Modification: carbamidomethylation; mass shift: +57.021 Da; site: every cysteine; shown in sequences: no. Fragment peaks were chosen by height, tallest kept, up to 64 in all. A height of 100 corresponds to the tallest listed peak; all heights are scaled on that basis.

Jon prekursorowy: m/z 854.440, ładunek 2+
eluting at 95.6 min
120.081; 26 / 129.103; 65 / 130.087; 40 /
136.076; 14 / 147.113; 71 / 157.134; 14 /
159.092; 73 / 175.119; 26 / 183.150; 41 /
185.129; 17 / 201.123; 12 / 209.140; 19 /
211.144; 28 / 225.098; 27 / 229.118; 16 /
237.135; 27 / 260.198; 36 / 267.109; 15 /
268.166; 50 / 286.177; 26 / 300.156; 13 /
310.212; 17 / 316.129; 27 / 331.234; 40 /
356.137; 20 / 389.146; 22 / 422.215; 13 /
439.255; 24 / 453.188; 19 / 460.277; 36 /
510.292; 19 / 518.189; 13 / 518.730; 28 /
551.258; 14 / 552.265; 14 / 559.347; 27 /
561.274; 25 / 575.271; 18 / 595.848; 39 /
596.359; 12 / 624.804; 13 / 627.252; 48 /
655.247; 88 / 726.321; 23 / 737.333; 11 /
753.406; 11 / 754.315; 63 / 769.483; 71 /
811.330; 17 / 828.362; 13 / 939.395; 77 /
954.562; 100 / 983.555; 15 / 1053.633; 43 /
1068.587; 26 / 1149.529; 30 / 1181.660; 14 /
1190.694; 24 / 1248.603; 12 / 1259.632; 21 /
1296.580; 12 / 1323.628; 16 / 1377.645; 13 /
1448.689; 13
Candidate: SDWEHVGQPIVEALK (firm)
Modifications: none
Formula: C77H118N20O24
Theoretical neutral mass: 1706.8628 Da
Protein match: Gem (Nuclear organelle) associated protein 4 (Gemin4, Q6P6L6)
Residues: 37-51
Organism: Mus musculus
Neutral mass: 1706.865 Da
Residues the ladder does not order: S1-D2, G7-Q8
Interpreted peaks:
120.081; 26 = ? / 129.103; 65 = y1-H2O / 130.087; 40 = y1-NH3 /
136.076; 14 = ? / 147.113; 71 = y1 / 157.134; 14 = int(AL-CO) /
159.092; 73 = W immonium / 175.119; 26 = ? / 183.150; 41 = int(PI-CO) /
185.129; 17 = int(AL) / 201.123; 12 = int(VE-CO) / 209.140; 19 = int(HV-CO) /
211.144; 28 = int(PI) / 225.098; 27 = ? / 229.118; 16 = int(VE) /
237.135; 27 = int(HV) / 260.198; 36 = y2 / 267.109; 15 = int(EH) /
268.166; 50 = ? / 286.177; 26 = ? / 300.156; 13 = int(VEA) /
310.212; 17 = int(PIV) / 316.129; 27 = int(WE) / 331.234; 40 = y3 /
356.137; 20 = ? / 389.146; 22 = b3 / 422.215; 13 = int(HVGQ) /
439.255; 24 = int(PIVE) / 453.188; 19 = int(WEH) / 460.277; 36 = y4 /
510.292; 19 = int(PIVEA) / 518.189; 13 = b4 / 518.730; 28 = b9^2 /
551.258; 14 = ? / 552.265; 14 = ? / 559.347; 27 = y5 /
561.274; 25 = ? / 575.271; 18 = b10^2 / 595.848; 39 = y11^2 /
596.359; 12 = ? / 624.804; 13 = b11^2 / 627.252; 48 = a5 /
655.247; 88 = b5 / 726.321; 23 = a6 / 737.333; 11 = ? /
753.406; 11 = y13^2 / 754.315; 63 = b6 / 769.483; 71 = y7 /
811.330; 17 = ? / 828.362; 13 = ? / 939.395; 77 = b8 /
954.562; 100 = y9 / 983.555; 15 = ? / 1053.633; 43 = y10 /
1068.587; 26 = ? / 1149.529; 30 = b10 / 1181.660; 14 = ? /
1190.694; 24 = y11 / 1248.603; 12 = b11 / 1259.632; 21 = ? /
1296.580; 12 = ? / 1323.628; 16 = ? / 1377.645; 13 = b12 /
1448.689; 13 = b13

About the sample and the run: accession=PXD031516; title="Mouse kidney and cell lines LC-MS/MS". The biological material was derived from Mus musculus. Sample conditions: genotype: wild type. Digestion of the proteins employed trypsin. Fragment ions were generated by HCD.